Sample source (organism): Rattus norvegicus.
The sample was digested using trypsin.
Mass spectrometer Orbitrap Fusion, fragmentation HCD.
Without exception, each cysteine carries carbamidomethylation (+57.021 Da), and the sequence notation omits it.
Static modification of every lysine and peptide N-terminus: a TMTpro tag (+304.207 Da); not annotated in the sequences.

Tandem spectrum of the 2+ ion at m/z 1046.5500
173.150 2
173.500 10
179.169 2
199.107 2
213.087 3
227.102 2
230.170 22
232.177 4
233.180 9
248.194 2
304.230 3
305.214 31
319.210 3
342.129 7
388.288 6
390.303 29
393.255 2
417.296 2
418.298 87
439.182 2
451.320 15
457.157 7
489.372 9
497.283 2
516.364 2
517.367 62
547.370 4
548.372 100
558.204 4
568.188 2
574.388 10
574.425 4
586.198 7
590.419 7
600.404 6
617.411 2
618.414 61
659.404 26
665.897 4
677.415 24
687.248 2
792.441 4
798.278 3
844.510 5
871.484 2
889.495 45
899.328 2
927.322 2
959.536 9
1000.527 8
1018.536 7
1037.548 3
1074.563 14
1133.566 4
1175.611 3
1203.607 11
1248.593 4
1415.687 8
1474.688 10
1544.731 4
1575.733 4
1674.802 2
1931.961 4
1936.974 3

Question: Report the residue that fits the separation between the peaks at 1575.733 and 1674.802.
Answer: The spacing of 99.069 matches valine (V), whose residue mass is 99.068.

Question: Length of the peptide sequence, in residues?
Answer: 13 residues.

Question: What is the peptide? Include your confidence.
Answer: LVTPEDDEPDEPK [0.99]

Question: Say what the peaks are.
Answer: 199.107 is internal TP | 213.087 is internal PD | 227.102 is internal PE | 305.214 is tag ion | 342.129 is internal PED | 390.303 is a1 | 418.298 is b1 | 439.182 is internal PDEP | 451.320 is y1 | 457.157 is internal PEDD | 489.372 is a2 | 517.367 is b2 | 548.372 is y2 | 586.198 is internal PEDDE | 590.419 is a3 | 600.404 is b3-H2O | 618.414 is b3 | 659.404 is y3-H2O | 677.415 is y3 | 792.441 is y4 | 844.510 is b5 | 871.484 is y5-H2O | 889.495 is y5 | 959.536 is b6 | 1000.527 is y6-H2O | 1018.536 is y6 | 1037.548 is precursor-H2O(2+) | 1074.563 is b7 | 1133.566 is y7 | 1175.611 is a8 | 1203.607 is b8 | 1248.593 is y8 | 1415.687 is b10 | 1474.688 is y10 | 1544.731 is b11 | 1575.733 is y11 | 1674.802 is y12

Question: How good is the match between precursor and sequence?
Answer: Calculated m/z: 1046.5507; error: -0.7 ppm.

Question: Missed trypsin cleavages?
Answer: None were missed.